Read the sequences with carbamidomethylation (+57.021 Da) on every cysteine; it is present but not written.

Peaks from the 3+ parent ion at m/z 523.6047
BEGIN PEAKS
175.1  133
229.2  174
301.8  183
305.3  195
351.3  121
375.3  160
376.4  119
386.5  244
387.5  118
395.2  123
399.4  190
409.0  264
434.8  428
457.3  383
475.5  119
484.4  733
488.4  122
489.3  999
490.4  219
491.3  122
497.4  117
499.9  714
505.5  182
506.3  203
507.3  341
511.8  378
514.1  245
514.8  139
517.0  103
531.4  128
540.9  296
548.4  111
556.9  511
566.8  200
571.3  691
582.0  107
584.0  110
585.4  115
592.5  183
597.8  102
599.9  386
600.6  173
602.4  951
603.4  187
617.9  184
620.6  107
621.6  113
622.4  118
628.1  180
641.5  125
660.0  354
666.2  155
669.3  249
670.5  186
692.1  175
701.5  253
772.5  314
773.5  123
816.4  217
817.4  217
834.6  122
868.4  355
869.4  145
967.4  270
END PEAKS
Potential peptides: {"ADQAANPEAVINSLR": "almost certain, 99%"}
Mods: none
Molecular formula: C65H109N21O24
Mass error: -2.0 ppm
Explained intensity: 59%
Precursor neutral mass: 1567.792 Da
Order not fixed by the main ion series: A1-D2, P7-E8
Matched peaks:
  175.1 y1
  375.3 y3
  489.3 y4
  602.4 y5
  301.8 y5^2
  701.5 y6
  351.3 y6^2
  772.5 y7
  499.9 y9^2
  556.9 y10^2
  592.5 y11^2
  628.1 y12^2
  692.1 y13^2
  457.3 b5
  571.3 b6
  399.4 b8^2
  868.4 b9
  434.8 b9^2
  967.4 b10
  484.4 b10^2
  540.9 b11^2
  597.8 b12^2
  641.5 b13^2
  585.4 y5-17
  490.4 y4 iso1
  603.4 y5 iso1
  773.5 y7 iso1
  869.4 b9 iso1

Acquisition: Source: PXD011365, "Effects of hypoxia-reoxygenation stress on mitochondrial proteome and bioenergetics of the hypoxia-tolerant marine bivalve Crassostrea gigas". The biological source of the sample is Magallana gigas. Conditions of this sample: material: gill mitochondria; extract: phosphoprotein-enriched mitochondrial proteins. Peptides were generated by digestion with trypsin. Low-resolution MS/MS; allow 0.5 m/z on fragment masses.